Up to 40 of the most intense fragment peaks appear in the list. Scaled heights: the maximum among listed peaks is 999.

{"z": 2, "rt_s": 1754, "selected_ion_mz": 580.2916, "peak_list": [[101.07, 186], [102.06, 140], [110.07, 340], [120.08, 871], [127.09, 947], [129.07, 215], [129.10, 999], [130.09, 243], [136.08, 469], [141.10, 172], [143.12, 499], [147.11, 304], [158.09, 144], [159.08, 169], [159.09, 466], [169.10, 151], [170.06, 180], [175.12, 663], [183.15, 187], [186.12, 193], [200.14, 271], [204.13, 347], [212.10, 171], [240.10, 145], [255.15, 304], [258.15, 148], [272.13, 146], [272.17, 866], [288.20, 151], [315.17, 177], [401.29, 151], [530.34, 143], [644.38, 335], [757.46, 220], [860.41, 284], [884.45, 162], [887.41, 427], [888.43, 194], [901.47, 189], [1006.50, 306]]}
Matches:
1) WLNENAVE[Carbamidomethyl]K [speculative, 20%]
2) WLNE[Carbamidomethyl]NAVEK [speculative, 15%]
3) another sequence or form [fair, 65%]
Same sequence; the site is what is uncertain.
Peak identities, taking the likeliest candidate:
* 102.06 = imm E
* 129.10 = y1-H2O
* 130.09 = y1-NH3
* 147.11 = y1
* 159.09 = imm W
* 272.17 = a2
* 315.17 = y2-H2O
* 860.41 = y7

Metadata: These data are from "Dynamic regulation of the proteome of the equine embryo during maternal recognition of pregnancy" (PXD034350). Sampled organism(s): Equus caballus. Experimental condition: material: embryo (conceptus). Protein digestion was performed with trypsin. The spectra come from Q Exactive HF, and fragmentation was by HCD.